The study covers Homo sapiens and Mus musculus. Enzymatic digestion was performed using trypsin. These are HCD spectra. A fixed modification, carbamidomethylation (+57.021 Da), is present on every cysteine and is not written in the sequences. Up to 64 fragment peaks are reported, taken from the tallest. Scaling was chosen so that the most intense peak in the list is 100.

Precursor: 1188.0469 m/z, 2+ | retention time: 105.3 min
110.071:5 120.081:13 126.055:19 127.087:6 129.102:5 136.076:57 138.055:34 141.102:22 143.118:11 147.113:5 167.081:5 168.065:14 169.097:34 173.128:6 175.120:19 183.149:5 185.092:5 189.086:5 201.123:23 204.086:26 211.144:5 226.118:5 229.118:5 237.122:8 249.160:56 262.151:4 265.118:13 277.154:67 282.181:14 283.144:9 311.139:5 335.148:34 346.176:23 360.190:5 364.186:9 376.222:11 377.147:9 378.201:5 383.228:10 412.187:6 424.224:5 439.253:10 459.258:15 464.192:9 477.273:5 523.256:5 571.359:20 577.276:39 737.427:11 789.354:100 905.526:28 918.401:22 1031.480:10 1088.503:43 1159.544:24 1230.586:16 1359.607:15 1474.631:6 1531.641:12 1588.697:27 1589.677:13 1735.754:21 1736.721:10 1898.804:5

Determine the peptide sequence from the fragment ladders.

Precursor (2+) at m/z 1188.0469: neutral mass 2374.079 Da.

y series, read from the C-terminus, starting from water plus a proton (19.018):
y1 175.120: +156.102 = R
y2 335.148: +160.028 = C(+57.02)
y3 464.192: +129.044 = E
y4 577.276: +113.084 = L/I
y6 789.354: +212.078 = a gap that could be D + P
y7 918.401: +129.047 = E
y8 1031.480: +113.079 = L/I
y9 1088.503: +57.023 = G
y10 1159.544: +71.041 = A
y11 1230.586: +71.042 = A
y? 1588.697: +358.111 = an unread stretch
y? 1735.754: +147.057 = F
y? 1898.804: +163.050 = Y
Spacing between the final y ion and MH+: 476.28 = an unread stretch

From the N-terminus, the b series, with one proton (1.007) as its origin:
b2 277.154: +276.147 = a gap that could be L/I + Y
b3 376.222: +99.068 = V
b4 477.273: +101.051 = T

These steps get as far as (276.147 Da)VTYF(358.111 Da)AAGLE(212.078 Da)LECR, leaving the gaps open. L stands for leucine or isoleucine, which have the same mass.

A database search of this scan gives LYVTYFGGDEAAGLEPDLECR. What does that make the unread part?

LY accounts for the 276.147 gap (calc. 276.147).
GGDE accounts for the 358.111 gap (calc. 358.112).
PD accounts for the 212.078 gap (calc. 212.080).
Calculated mass 2374.079 Da; observed 2374.079 Da.

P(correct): 99%
Fragment matches: 175.120: y1 | 335.148: y2 | 464.192: y3 | 577.276: y4 | 789.354: y6 | 918.401: y7 | 1031.480: y8 | 1088.503: y9 | 1159.544: y10 | 1230.586: y11 | 1359.607: y12 | 1474.631: y13 | 1531.641: y14 | 1588.697: y15 | 1735.754: y16 | 1898.804: y17 | 277.154: b2 | 376.222: b3 | 477.273: b4 | 459.258: b4-H2O | 249.160: a2 | 173.128: int(VT-CO) | 201.123: int(VT) | 229.118: int(DL) | 237.122: int(TY-CO) | 265.118: int(TY) | 283.144: int(YF-CO) | 311.139: int(YF) | 346.176: int(YVT-H2O) | 364.186: int(YVT) | 377.147: int(FGGD) | 412.187: int(TYF) | 120.081: immonium F | 136.076: immonium Y